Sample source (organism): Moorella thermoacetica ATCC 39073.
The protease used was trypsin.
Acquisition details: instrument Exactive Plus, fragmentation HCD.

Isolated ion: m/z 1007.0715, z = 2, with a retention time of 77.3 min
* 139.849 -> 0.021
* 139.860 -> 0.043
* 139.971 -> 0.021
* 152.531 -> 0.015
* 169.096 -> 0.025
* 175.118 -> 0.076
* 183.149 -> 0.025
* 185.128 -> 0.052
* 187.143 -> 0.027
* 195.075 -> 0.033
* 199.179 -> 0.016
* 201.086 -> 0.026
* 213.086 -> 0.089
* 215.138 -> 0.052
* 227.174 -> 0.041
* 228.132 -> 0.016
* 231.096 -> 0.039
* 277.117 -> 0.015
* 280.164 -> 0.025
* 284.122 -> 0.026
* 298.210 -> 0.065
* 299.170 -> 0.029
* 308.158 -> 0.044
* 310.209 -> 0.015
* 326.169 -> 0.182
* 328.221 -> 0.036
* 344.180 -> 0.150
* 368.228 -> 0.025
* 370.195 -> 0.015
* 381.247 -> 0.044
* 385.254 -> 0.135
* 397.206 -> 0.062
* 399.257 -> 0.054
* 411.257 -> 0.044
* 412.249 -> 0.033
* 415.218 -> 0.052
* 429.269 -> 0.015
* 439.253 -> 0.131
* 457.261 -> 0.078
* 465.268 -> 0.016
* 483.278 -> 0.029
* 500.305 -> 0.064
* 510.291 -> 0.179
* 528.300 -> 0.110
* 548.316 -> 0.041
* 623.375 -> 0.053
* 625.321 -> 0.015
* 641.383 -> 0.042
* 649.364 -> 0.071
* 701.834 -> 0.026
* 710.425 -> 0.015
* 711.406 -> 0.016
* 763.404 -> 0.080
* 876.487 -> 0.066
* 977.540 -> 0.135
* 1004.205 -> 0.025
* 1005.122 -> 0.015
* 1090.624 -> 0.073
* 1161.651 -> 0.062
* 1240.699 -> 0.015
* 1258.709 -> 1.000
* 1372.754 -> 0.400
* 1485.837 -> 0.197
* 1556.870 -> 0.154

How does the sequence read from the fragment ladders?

Precursor m/z = 1007.0715, charge = 2+, neutral mass = 2012.128 Da.

y series, read from the C-terminus, starting from water plus a proton (19.018):
y1 175.118: +156.100 = R
y3 385.254: +210.136 = a gap (could be L/I + P, in either order)
y4 548.316: +163.062 = Y
y5 649.364: +101.048 = T
y6 763.404: +114.040 = N
y7 876.487: +113.083 = L/I
y8 977.540: +101.053 = T
y9 1090.624: +113.084 = L/I
y10 1161.651: +71.027 = A
y11 1258.709: +97.058 = P
y12 1372.754: +114.045 = N
y13 1485.837: +113.083 = L/I
y14 1556.870: +71.033 = A
From the last y ion to the intact peptide (MH+): 456.27 = an unread stretch

b fragments, read from the N-terminus, starting with one proton (1.007):
b2 231.096: +230.089 = a gap (could be E + T, in either order)
b3 344.180: +113.084 = L/I
b4 457.261: +113.081 = L/I
b5 528.300: +71.039 = A
b6 641.383: +113.083 = L/I

Result: {230.089}LLALNPALTLNTY{210.136}R, incomplete where a mass is shown. Any L could be I.

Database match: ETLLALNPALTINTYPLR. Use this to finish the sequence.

230.089: ET, 230.090 by calculation
210.136: PL, 210.137 by calculation
Total: 2012.131 Da calculated, 2012.128 Da from the precursor.

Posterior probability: 99%
Assignments: 169.096 internal-PA | 175.118 y1 | 185.128 internal-LA | 187.143 internal-TL-CO | 199.179 internal-LL-CO | 213.086 b2-H2O | 215.138 internal-TL | 227.174 internal-LL | 228.132 internal-LN | 231.096 b2 | 298.210 internal-LLA | 299.170 internal-ALN | 310.209 internal-TLL-H2O | 326.169 b3-H2O | 328.221 internal-TLL | 344.180 b3 | 368.228 y3-NH3 | 385.254 y3 | 399.257 internal-TLLA | 429.269 a4 | 439.253 b4-H2O | 457.261 b4 | 500.305 a5 | 510.291 b5-H2O | 528.300 b5 | 548.316 y4 | 623.375 b6-H2O | 641.383 b6 | 649.364 y5 | 763.404 y6 | 876.487 y7 | 977.540 y8 | 1090.624 y9 | 1161.651 y10 | 1240.699 y11-H2O | 1258.709 y11 | 1372.754 y12 | 1485.837 y13 | 1556.870 y14